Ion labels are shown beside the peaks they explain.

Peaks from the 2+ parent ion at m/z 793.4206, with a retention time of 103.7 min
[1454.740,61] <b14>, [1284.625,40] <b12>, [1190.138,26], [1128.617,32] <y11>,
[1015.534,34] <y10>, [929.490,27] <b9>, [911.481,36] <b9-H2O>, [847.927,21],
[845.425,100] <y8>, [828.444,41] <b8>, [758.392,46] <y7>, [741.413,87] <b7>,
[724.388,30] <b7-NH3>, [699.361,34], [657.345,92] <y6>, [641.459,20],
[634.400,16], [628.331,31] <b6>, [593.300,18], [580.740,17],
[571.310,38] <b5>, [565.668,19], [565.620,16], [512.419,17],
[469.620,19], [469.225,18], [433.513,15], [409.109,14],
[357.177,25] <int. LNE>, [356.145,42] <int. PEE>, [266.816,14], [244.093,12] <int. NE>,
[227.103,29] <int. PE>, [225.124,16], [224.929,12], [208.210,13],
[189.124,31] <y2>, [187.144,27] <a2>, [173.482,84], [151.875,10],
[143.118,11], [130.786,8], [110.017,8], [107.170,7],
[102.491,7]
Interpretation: TLNELGISTPEELGL 0.99
Modifications: none
Calculated mass: 1584.8247 Da
Precursor mass error: +1.2 ppm
Intensity explained: 65%
Protein match: Cytochrome c oxidase subunit 5A, mitochondrial (COX5A, P20674)
Position in protein: 133-147
Protein's organism: Homo sapiens
Measured neutral mass: 1584.827 Da
Stretches of unproven order: T1-E4, P10-E12

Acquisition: Sampled organism(s): Homo sapiens. Conditions of this sample: run type: fraction series; strain: SK-N-MC expressing HLA-A*02:01; material: cells; health: Ewing sarcoma; treatment: untreated; extract: HLA class I peptides (bb7.2 immunoprecipitation); fraction: 4. No protease step here; the peptides were measured undigested. The spectra were recorded on Orbitrap Fusion.